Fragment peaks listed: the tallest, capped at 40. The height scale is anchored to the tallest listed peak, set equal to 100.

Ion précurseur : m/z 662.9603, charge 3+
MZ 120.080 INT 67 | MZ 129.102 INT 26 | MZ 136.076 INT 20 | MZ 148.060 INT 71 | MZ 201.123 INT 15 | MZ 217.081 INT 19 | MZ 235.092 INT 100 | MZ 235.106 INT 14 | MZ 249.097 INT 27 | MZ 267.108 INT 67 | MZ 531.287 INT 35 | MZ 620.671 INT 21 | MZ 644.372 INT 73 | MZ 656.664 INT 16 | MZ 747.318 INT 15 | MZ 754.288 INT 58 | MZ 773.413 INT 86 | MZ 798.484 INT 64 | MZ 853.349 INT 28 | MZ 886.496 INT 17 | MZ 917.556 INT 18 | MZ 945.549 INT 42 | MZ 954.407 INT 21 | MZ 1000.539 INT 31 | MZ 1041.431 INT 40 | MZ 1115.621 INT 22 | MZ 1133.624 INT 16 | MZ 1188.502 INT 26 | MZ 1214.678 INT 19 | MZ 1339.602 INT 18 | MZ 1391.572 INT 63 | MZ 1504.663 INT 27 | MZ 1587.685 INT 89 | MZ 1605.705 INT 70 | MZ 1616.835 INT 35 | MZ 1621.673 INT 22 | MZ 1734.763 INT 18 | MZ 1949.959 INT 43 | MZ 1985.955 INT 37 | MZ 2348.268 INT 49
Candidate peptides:
1) EHPDEYKAYEEITFSE (very likely, 90%)
Modified residues: none
Formula: C89H123N19O33
Intensity explained: 42%
Backbone bonds with an ion: 6 of 15
Protein: Rab proteins geranylgeranyltransferase component A (CHM, F1MS24)
Location: 307-322
Observed mass: 1985.859 Da
Ions assigned:
y2	235.092
b13-18	1587.685
y1	148.060
b13	1605.705
immonium F	120.080
b2	267.108
b11	1391.572
b2-18	249.097
b12	1504.663
immonium Y	136.076
y2-18	217.081
b14-18	1734.763
internal-AY	235.106
Likely also present: KDRVTVVFSTVFKDDDD, 3+, precursor 662.67. Ions: y6 754.288, b7 798.484, y7 853.349, b8 945.549, y8 954.407, y9 1041.431, b10 1133.624, y10 1188.502

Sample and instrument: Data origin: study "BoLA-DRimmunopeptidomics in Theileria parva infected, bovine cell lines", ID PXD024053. The specimen is from Bos taurus. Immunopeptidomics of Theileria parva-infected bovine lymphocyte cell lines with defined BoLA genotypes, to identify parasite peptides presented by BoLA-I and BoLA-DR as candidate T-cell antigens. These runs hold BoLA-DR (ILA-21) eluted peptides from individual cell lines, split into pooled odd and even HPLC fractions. No protease step here; the peptides were measured undigested.